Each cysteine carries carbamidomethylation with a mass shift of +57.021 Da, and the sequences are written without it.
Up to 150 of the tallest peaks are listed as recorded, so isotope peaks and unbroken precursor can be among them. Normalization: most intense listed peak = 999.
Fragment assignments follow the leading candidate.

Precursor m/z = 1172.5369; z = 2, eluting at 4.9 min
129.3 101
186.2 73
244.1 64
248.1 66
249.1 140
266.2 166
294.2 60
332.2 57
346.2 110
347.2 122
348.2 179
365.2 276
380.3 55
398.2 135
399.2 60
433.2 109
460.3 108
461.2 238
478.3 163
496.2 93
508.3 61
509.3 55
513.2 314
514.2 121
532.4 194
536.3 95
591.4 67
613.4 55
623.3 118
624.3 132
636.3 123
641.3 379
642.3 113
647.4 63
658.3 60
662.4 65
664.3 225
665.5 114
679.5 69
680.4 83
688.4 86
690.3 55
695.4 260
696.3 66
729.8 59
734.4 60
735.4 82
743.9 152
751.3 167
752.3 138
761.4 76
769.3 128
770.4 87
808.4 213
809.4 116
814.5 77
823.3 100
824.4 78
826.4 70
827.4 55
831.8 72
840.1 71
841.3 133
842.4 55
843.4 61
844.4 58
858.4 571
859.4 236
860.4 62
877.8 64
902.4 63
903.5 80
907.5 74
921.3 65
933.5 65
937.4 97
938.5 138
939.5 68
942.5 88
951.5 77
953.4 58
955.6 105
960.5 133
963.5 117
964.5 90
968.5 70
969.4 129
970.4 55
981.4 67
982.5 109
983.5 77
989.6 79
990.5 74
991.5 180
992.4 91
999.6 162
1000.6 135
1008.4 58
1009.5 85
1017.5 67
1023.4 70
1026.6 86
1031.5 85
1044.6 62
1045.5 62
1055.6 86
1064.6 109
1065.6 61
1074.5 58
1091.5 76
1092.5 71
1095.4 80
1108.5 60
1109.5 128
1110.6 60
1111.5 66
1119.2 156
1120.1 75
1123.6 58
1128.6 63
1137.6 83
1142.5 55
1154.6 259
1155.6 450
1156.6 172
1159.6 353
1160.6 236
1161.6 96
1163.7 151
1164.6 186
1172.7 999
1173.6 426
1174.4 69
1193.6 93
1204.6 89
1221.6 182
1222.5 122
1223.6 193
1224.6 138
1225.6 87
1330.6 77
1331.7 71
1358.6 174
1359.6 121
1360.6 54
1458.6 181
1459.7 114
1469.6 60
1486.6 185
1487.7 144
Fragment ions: 346.2 is y(3) | 461.2 is y(4) | 858.4 is y(8) | 1123.6 is y(10) | 294.2 is b(2) | 536.3 is b(4) | 664.3 is b(5) | 991.5 is b(8) | 1221.6 is b(10) | 1358.6 is b(11) | 1486.6 is b(12) | 968.5 is y(9)-H2O | 1074.5 is b(9)-H2O | 1204.6 is b(10)-NH3 | 266.2 is a(2) | 380.3 is a(3) | 508.3 is a(4) | 636.3 is a(5) | 963.5 is a(8) | 1064.6 is a(9) | 1163.7 is prec-H2O^2 | 665.5 is b(5) M+1 | 859.4 is y(8) M+1 | 992.4 is b(8) M+1 | 1222.5 is b(10) M+1 | 1359.6 is b(11) M+1 | 1487.7 is b(12) M+1
Peptide matches:
- RHNQQPTETEHQPGNEDKQA (0.99)
Modified residues: none
Calculated mass: 2343.0588 Da
Precursor mass error: +0.2 ppm
Intensity explained: 21%
Cleavages seen: 9 of 19
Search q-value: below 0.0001
From protein: Hydrogenase-1 small chain (hyaA, P69739)
Protein's organism: Escherichia coli
Measured neutral mass: 2343.059 Da
Order not fixed by the main ion series: R1-H2, N3-Q4, P6-E8, T9-E10, P13-E16, K18-A20

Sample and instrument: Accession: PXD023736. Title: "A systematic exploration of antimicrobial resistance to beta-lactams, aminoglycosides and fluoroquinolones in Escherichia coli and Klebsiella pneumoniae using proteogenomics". The sample was prepared from Escherichia coli. Sample details: material: cell pellet; medium: Mueller-Hinton II broth; time: overnight culture. Digestion: trypsin. For these measurements the instrument was Orbitrap Fusion Lumos and fragmentation was done by HCD. The fragment scans are low resolution (about ±0.5 m/z).